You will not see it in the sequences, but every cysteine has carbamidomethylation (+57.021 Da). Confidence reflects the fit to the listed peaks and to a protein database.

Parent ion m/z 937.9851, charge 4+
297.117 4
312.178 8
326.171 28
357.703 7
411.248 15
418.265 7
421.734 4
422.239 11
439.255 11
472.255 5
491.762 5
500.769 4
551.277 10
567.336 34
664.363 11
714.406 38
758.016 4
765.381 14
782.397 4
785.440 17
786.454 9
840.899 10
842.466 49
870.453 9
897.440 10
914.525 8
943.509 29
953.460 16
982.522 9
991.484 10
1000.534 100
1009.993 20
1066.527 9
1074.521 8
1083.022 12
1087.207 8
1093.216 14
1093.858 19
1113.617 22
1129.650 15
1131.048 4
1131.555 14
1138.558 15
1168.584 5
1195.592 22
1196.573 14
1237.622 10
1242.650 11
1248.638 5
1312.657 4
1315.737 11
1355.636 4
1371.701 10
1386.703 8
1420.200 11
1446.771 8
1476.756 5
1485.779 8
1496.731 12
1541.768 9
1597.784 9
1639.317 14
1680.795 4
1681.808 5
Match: FVPQPVEISQQSVYDRYDILEEIGTGAFGVVHR
Chance of being right: 99%
Modified residues: none | Molecular formula: C170H258N44O52 | Error: +5.8 ppm | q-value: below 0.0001 | Precursor neutral mass: 3747.911 Da | Order not shown by the fragments: F1-Q4, P5-E7, S9-Q10, S12-L20, G29-V30, H32-R33
Matched peaks:
297.117 4 unknown
312.178 8 y2
326.171 28 internal-PVE
357.703 7 y6^2
411.248 15 y3
418.265 7 unknown
421.734 4 y8^2
422.239 11 internal-VPQP
439.255 11 internal-PVEI
472.255 5 b4
491.762 5 y10-H2O^2
500.769 4 y10^2
551.277 10 unknown
567.336 34 y5
664.363 11 internal-PQPVEI
714.406 38 y6
758.016 4 unknown
765.381 14 unknown
782.397 4 unknown
785.440 17 y7
786.454 9 unknown
840.899 10 unknown
842.466 49 y8
870.453 9 unknown
897.440 10 unknown
914.525 8 unknown
943.509 29 y9
953.460 16 unknown
982.522 9 y10-H2O
991.484 10 unknown
1000.534 100 y10
1009.993 20 b17-H2O^2
1066.527 9 unknown
1074.521 8 unknown
1083.022 12 unknown
1087.207 8 unknown
1093.216 14 y29^3
1093.858 19 unknown
1113.617 22 y11
1129.650 15 unknown
1131.048 4 unknown
1131.555 14 unknown
1138.558 15 unknown
1168.584 5 unknown
1195.592 22 unknown
1196.573 14 unknown
1237.622 10 unknown
1242.650 11 y12
1248.638 5 y22^2
1312.657 4 y23^2
1315.737 11 unknown
1355.636 4 unknown
1371.701 10 y13
1386.703 8 unknown
1420.200 11 y25^2
1446.771 8 unknown
1476.756 5 y26^2
1485.779 8 unknown
1496.731 12 unknown
1541.768 9 unknown
1597.784 9 unknown
1639.317 14 y29^2
1680.795 4 unknown
1681.808 5 unknown

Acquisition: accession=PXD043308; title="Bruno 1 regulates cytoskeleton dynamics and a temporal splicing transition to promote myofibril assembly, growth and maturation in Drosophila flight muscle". The biological material was derived from Drosophila melanogaster. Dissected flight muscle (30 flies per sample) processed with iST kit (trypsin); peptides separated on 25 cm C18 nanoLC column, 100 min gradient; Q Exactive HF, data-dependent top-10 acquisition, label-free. Recorded for this sample: material: flight muscle. Enzyme used for proteolysis: trypsin. Acquisition: HCD on Q Exactive HF.